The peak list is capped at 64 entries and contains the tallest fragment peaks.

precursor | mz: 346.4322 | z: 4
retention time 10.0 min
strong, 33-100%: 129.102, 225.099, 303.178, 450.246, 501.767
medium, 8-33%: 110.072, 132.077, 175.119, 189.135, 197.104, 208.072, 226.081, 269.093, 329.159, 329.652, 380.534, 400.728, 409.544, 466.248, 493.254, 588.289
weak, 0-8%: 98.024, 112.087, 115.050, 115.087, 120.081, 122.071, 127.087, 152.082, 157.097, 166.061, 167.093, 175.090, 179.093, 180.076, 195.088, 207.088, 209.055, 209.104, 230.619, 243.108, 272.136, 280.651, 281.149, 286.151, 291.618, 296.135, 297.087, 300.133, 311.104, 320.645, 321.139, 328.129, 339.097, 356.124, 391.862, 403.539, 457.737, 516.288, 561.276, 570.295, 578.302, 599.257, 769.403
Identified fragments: {"175.119": "y1+", "516.288": "y5+", "400.728": "y8++", "466.248": "y9++", "501.767": "y10++", "570.295": "y11++", "380.534": "y11+++", "409.544": "y12+++", "157.097": "b2+", "320.645": "b7++", "403.539": "b13+++", "272.136": "y2-NH3+", "457.737": "y9-NH3++", "493.254": "y10-NH3++", "129.102": "a2+", "115.050": "int. GG", "197.104": "int. SH-CO", "207.088": "int. SH-H2O", "209.104": "int. HA", "225.099": "int. SH", "296.135": "int. SHA", "110.072": "immonium H", "112.087": "immonium R-NH3"}
Plausible peptides:
  GVSHAMGGR(me)GGINR, favoured
  GVSHAMGGRGGINR(me), outside chance
The fragments leave the site open.
Taxon: Homo sapiens
Neutral mass: 1381.700 Da

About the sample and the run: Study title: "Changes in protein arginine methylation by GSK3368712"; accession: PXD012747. Biological source: Homo sapiens. Peptides were produced with trypsin as the protease. For these spectra the fragmentation method was HCD.